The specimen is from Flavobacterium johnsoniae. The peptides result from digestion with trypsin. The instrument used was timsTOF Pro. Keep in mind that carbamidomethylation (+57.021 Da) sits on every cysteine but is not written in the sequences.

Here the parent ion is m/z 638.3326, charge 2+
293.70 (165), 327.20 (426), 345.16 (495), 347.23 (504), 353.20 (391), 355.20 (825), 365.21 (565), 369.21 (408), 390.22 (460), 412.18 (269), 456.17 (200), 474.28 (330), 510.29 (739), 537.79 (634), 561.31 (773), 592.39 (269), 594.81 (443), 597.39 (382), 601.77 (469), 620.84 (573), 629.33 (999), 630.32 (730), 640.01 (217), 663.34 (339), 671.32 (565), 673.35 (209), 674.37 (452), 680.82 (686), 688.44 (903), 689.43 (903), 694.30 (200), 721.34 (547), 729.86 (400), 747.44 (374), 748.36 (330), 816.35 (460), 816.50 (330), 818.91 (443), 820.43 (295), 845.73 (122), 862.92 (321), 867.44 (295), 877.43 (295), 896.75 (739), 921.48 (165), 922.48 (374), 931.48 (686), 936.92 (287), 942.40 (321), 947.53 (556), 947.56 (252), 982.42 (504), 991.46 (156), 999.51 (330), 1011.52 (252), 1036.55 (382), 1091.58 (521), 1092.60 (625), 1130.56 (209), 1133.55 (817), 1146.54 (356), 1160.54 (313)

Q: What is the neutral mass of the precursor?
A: (m/z − 1.00728) × 2 = 1274.651 Da.

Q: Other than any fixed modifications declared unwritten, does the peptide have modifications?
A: No, there is none to report.

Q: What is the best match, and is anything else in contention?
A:
  SPGLTFYYVTK, firm

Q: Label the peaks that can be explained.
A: 327.20 [a(4)] | 347.23 [y(3)] | 355.20 [b(4)] | 510.29 [y(4)] | 594.81 [y(10)(2+)] | 629.33 [parent-H2O(2+)] | 673.35 [y(5)] | 748.36 [b(7)-H2O] | 820.43 [y(6)] | 921.48 [y(7)] | 1091.58 [y(9)]

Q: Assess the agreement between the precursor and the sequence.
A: Calculated m/z 638.3346 implies an error of -3.2 ppm.

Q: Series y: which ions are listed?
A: y3, y4, y5, y6, y7, y9 and y10.